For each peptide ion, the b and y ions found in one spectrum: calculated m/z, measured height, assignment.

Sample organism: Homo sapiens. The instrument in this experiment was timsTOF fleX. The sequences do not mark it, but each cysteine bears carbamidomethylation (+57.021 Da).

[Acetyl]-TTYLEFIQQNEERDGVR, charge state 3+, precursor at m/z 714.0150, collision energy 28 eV
mz:408.1765 ab:0.15 [b3]
mz:521.2606 ab:0.35 [b4]
mz:551.7654 ab:0.38 [y9^2]
mz:615.7947 ab:1.00 [y10^2]
mz:650.3032 ab:0.26 [b5]
mz:672.3367 ab:0.37 [y11^2]
mz:745.8710 ab:0.60 [y12^2]
mz:797.3716 ab:0.30 [b6]
mz:810.3923 ab:0.42 [y13^2]
mz:866.9343 ab:0.63 [y14^2]
mz:910.4557 ab:0.05 [b7]
mz:948.4659 ab:0.33 [y15^2]
mz:998.9898 ab:0.27 [y16^2]
mz:1038.5143 ab:0.21 [b8]

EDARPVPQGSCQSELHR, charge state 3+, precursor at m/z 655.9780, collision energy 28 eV
mz:285.1375 ab:0.45 [b5^2]
mz:312.1779 ab:0.47 [y2]
mz:385.2012 ab:1.00 [y6^2]
mz:472.2150 ab:0.23 [b4]
mz:554.3045 ab:0.28 [y4]
mz:641.3365 ab:0.61 [y5]
mz:649.7990 ab:0.61 [y11^2]
mz:668.3362 ab:0.12 [b6]
mz:747.8596 ab:0.99 [y13^2]
mz:765.3890 ab:0.62 [b7]
mz:769.3951 ab:0.46 [y6]
mz:771.3361 ab:0.41 [b14^2]
mz:893.4476 ab:0.26 [b8]
mz:929.4258 ab:0.34 [y7]
mz:950.4690 ab:0.64 [b9]
mz:1016.4578 ab:0.61 [y8]
mz:1037.5011 ab:0.51 [b10]
mz:1073.4792 ab:0.09 [y9]

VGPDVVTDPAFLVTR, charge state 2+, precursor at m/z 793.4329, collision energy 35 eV
mz:369.1768 ab:0.17 [b4]
mz:375.2350 ab:0.63 [y3]
mz:468.2453 ab:0.97 [b5]
mz:488.3191 ab:0.19 [y4]
mz:567.3137 ab:0.40 [b6]
mz:635.3875 ab:0.30 [y5]
mz:668.3614 ab:0.55 [b7]
mz:783.3883 ab:0.36 [b8]
mz:803.4774 ab:0.35 [y7]
mz:918.5043 ab:0.81 [y8]
mz:951.4782 ab:0.33 [b10]
mz:1019.5520 ab:1.00 [y9]
mz:1098.5466 ab:0.22 [b11]
mz:1118.6205 ab:0.37 [y10]
mz:1217.6888 ab:0.44 [y11]
mz:1310.6991 ab:0.07 [b13]
mz:1332.7158 ab:0.25 [y12]
mz:1429.7686 ab:0.25 [y13]

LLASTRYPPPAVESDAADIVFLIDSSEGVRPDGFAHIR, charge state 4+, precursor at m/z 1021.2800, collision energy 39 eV
mz:298.2125 ab:0.47 [b3]
mz:451.7584 ab:0.61 [b8^2]
mz:534.7885 ab:0.20 [y9^2]
mz:584.3227 ab:1.00 [y10^2]
mz:584.3297 ab:0.59 [b11^2]
mz:633.8639 ab:0.57 [b12^2]
mz:642.3933 ab:0.51 [b6]
mz:677.3547 ab:0.65 [y12^2]
mz:700.3889 ab:0.70 [y6]
mz:741.9012 ab:0.85 [b14^2]
mz:799.4147 ab:0.86 [b15^2]
mz:805.4567 ab:0.55 [b7]
mz:821.9003 ab:0.78 [y15^2]
mz:834.9332 ab:0.93 [b16^2]
mz:870.4518 ab:0.65 [b17^2]
mz:878.4423 ab:0.27 [y16^2]
mz:927.9653 ab:0.67 [b18^2]
mz:934.9843 ab:0.98 [y17^2]
mz:984.5073 ab:0.69 [b19^2]
mz:1008.5185 ab:0.28 [y18^2]
mz:1034.0415 ab:0.65 [b20^2]
mz:1058.0527 ab:0.78 [y19^2]
mz:1107.5757 ab:0.83 [b21^2]
mz:1114.5947 ab:0.64 [y20^2]
mz:1172.1083 ab:0.81 [y21^2]
mz:1207.6268 ab:0.60 [y22^2]
mz:1243.1454 ab:0.25 [y23^2]
mz:1344.1748 ab:0.86 [y25^2]
mz:1408.6962 ab:0.86 [y26^2]
mz:1691.8619 ab:0.10 [b32^2]

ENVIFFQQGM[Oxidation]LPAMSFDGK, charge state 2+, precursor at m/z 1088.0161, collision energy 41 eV
mz:456.2453 ab:0.54 [b4]
mz:466.2296 ab:0.70 [y4]
mz:553.2617 ab:0.42 [y5]
mz:603.3137 ab:0.46 [b5]
mz:750.3821 ab:1.00 [b6]
mz:755.3392 ab:0.14 [y7]
mz:852.3920 ab:0.65 [y8]
mz:878.4407 ab:0.27 [b7]
mz:965.4761 ab:0.49 [y9]
mz:1169.5330 ab:0.62 [y11]
mz:1323.6401 ab:0.65 [b11]

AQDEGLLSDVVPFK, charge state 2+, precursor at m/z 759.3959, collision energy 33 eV
mz:391.2340 ab:1.00 [y3]
mz:444.1725 ab:0.78 [b4]
mz:490.3024 ab:0.56 [y4]
mz:501.1940 ab:0.47 [b5]
mz:589.3708 ab:0.51 [y5]
mz:614.2780 ab:0.11 [b6]
mz:704.3978 ab:0.40 [y6]
mz:727.3621 ab:0.62 [b7]
mz:791.4298 ab:0.94 [y7]
mz:814.3941 ab:0.59 [b8]
mz:904.5139 ab:0.46 [y8]
mz:929.4211 ab:0.77 [b9]
mz:1017.5979 ab:0.54 [y9]
mz:1028.4895 ab:0.42 [b10]
mz:1074.6194 ab:0.92 [y10]
mz:1127.5579 ab:0.42 [b11]
mz:1203.6620 ab:0.12 [y11]
mz:1318.6890 ab:0.10 [y12]

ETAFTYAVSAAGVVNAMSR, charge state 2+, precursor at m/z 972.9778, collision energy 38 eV
mz:550.2507 ab:0.95 [b5]
mz:578.2715 ab:0.92 [y5]
mz:677.3399 ab:0.58 [y6]
mz:784.3512 ab:1.00 [b7]
mz:833.4298 ab:0.45 [y8]
mz:883.4196 ab:0.55 [b8]
mz:904.4669 ab:0.15 [y9]
mz:1041.4888 ab:0.72 [b10]
mz:1062.5360 ab:0.92 [y11]
mz:1161.6045 ab:0.98 [y12]
mz:1232.6416 ab:0.75 [y13]